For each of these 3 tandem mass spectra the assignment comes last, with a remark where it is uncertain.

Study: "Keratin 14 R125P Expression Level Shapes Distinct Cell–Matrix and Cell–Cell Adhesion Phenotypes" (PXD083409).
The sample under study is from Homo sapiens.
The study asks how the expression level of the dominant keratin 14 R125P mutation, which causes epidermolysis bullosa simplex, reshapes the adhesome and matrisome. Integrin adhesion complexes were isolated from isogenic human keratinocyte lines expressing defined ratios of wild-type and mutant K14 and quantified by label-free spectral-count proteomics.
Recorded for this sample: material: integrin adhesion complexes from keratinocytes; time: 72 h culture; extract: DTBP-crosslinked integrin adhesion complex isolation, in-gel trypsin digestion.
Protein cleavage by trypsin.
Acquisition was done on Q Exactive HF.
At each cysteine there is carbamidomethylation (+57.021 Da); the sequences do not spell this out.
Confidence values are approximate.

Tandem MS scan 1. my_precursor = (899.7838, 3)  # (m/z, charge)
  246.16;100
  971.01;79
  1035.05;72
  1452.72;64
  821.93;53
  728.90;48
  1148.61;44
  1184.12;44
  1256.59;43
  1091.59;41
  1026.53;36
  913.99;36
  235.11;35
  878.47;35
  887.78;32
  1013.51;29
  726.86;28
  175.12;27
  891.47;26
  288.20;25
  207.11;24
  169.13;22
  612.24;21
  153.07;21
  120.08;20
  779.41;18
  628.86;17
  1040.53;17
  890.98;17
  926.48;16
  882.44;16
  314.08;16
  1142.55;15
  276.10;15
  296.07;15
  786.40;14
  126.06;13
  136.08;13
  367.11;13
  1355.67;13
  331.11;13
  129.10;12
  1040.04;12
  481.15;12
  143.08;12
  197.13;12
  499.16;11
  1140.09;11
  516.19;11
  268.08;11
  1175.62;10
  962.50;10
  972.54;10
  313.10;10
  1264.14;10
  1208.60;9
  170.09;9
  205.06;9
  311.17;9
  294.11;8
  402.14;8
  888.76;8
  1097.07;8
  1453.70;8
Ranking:
1. [Acetyl]-QCANLQNAIADAEQRGELALKDAR (confidence 0.65)
Labelled peaks: y2 = 246.16 | y18++ = 971.01 | y19++ = 1035.05 | y15++ = 821.93 | y13++ = 728.90 | y21++ = 1148.61 | y22++ = 1184.12 | y20++ = 1091.59 | y19-NH3++ = 1026.53 | y17++ = 913.99 | y16++ = 878.47 | y1 = 175.12 | b5-NH3 = 612.24 | y11++ = 628.86 | b2-NH3 = 314.08 | y14++ = 786.40 | b2 = 331.11 | a1 = 143.08 | b4-NH3 = 499.16 | y21-NH3++ = 1140.09 | b4 = 516.19 | y22-NH3++ = 1175.62 | y18-NH3++ = 962.50 | b2-H2O = 313.10 | y23++ = 1264.14 | b3 = 402.14

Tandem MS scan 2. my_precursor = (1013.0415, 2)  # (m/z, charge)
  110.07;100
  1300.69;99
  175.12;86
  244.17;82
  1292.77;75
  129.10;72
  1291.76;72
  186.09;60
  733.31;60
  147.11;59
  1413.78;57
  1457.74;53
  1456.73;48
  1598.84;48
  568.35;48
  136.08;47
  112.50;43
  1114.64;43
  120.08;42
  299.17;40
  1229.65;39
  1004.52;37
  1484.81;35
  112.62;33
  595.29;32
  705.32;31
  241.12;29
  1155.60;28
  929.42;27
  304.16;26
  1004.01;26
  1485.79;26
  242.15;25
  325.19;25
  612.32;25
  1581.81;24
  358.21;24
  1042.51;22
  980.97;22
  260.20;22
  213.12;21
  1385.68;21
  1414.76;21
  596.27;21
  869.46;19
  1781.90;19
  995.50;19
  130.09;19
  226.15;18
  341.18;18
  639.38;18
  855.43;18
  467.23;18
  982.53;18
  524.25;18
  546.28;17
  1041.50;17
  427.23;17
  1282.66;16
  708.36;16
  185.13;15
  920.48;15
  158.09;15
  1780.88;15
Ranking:
1. ANLQNAIADAEQRGELALK (confidence 0.99)
Error: +1.7 ppm
Bond coverage: 10 of 18
Termini: one end was not made by the enzyme
Labelled peaks: y12 = 1300.69 | y1-H2O = 129.10 | b2 = 186.09 | y1 = 147.11 | y13 = 1413.78 | y15 = 1598.84 | y10 = 1114.64 | b3 = 299.17 | y11 = 1229.65 | p-NH3++ = 1004.52 | y14 = 1484.81 | b6-NH3 = 595.29 | b6 = 612.32 | y15-NH3 = 1581.81 | y2 = 260.20 | y1-NH3 = 130.09 | y16-NH3++ = 855.43 | b5-NH3 = 524.25 | b4 = 427.23 | y12-H2O = 1282.66 | b7-NH3 = 708.36 | a2 = 158.09

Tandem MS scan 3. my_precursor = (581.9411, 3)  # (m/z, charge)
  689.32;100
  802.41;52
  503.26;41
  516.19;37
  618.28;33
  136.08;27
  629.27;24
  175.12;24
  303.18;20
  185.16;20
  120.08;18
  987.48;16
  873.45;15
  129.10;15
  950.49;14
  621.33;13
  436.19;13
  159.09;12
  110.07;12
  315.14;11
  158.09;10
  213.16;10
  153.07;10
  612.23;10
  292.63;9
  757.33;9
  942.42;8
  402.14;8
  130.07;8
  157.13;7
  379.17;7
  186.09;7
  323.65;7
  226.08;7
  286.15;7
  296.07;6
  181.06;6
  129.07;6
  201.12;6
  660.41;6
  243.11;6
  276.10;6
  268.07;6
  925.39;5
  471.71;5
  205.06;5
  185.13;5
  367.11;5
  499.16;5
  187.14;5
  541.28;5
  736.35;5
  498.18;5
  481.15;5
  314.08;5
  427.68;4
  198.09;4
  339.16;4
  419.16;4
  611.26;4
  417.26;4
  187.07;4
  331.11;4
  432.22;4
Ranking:
1. [Acetyl]-QCANLQNAIADAEQR (confidence 0.85)
Error: +0.5 ppm
Bond coverage: 12 of 14
Labelled peaks: y6 = 689.32 | y7 = 802.41 | y4 = 503.26 | b4 = 516.19 | y5 = 618.28 | b5 = 629.27 | y1 = 175.12 | y2 = 303.18 | y9 = 987.48 | y1-NH3 = 158.09 | b6 = 757.33 | b3 = 402.14 | int(AI-CO) = 157.13 | int(AN) = 186.09 | y2-NH3 = 286.15 | int(QN) = 243.11 | b8-NH3 = 925.39 | int(AI) = 185.13 | b4-NH3 = 499.16 | b4-H2O = 498.18 | b2-NH3 = 314.08 | b5-H2O = 611.26 | int(AD) = 187.07 | b2 = 331.11 | y3 = 432.22